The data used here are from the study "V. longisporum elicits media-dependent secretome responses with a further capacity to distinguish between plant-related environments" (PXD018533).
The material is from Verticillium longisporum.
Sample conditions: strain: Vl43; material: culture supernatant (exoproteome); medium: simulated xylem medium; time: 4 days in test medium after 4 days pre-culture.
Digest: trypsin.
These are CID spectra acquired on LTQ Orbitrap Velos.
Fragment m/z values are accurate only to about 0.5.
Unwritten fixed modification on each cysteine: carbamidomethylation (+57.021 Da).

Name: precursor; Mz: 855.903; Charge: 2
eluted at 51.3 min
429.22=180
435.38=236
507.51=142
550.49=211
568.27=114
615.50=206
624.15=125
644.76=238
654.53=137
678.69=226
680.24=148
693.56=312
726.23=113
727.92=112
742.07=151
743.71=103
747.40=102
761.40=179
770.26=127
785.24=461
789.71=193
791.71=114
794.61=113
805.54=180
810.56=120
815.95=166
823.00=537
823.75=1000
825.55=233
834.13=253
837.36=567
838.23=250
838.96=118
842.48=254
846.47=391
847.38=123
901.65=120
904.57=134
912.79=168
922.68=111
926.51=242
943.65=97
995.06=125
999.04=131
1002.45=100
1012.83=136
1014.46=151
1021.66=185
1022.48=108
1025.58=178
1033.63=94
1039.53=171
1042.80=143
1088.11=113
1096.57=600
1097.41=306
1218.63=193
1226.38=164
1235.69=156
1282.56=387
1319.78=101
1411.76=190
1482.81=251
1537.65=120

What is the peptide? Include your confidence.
{"MPAEWGITM(+15.99)QDFLR": "high, 99%"}

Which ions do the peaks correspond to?
| m/z | ion |
|---|---|
| 429.22 | b4 |
| 435.38 | y3 |
| 550.49 | y4 |
| 615.50 | b5 |
| 678.69 | y5 |
| 742.07 | y12^2 |
| 785.24 | b7 |
| 825.55 | y6 |
| 846.47 | precursor-H2O^2 |
| 926.51 | y7 |
| 1021.66 | y8-H2O |
| 1022.48 | y8-H2O+i |
| 1033.63 | b9 |
| 1039.53 | y8 |
| 1096.57 | y9 |
| 1097.41 | y9+i |
| 1282.56 | y10 |
| 1411.76 | y11 |
| 1482.81 | y12 |

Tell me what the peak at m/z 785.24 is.
Assignment for m/z 785.24: b7, i.e. the first 7 residues (MPAEWGI), charge 1+.